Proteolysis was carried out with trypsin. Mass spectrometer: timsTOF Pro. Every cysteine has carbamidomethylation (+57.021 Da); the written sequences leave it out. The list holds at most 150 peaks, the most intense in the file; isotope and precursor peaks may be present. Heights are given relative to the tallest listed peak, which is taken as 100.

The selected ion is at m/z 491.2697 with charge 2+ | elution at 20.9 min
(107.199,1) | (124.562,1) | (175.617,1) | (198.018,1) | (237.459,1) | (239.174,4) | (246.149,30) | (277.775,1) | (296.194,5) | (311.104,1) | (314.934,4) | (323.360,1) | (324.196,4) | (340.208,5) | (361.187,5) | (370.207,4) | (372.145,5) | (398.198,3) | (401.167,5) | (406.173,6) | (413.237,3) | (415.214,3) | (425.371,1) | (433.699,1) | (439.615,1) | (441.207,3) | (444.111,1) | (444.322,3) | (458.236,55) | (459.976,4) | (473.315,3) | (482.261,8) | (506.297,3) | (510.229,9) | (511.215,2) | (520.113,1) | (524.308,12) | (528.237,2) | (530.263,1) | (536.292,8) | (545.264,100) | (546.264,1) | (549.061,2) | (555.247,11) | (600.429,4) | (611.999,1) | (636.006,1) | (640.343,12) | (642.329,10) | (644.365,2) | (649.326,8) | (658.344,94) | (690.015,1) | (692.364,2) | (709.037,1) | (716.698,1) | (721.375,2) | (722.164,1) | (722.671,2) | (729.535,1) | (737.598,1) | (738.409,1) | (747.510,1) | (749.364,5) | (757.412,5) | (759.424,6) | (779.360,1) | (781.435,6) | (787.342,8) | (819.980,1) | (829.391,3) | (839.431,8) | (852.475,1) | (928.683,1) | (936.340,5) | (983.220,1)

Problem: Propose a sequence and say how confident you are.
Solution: [Gln->pyro-Glu]-QLVLSPDAR [99%]

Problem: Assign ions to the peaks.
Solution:
361.187 → y3
458.236 → y4
545.264 → y5
658.344 → y6
757.412 → y7
324.196 → b3
524.308 → b5
441.207 → y4-NH3
528.237 → y5-NH3
640.343 → y6-H2O
370.207 → y7-H2O++
506.297 → b5-H2O
296.194 → a3
482.261 → p-H2O++
546.264 → y5 isotope

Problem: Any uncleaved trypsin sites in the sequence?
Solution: No, none.

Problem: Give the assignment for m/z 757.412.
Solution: The ion y7 gives the peak at m/z 757.412; it corresponds to the last 7 residues (VLSPDAR), charge 1+.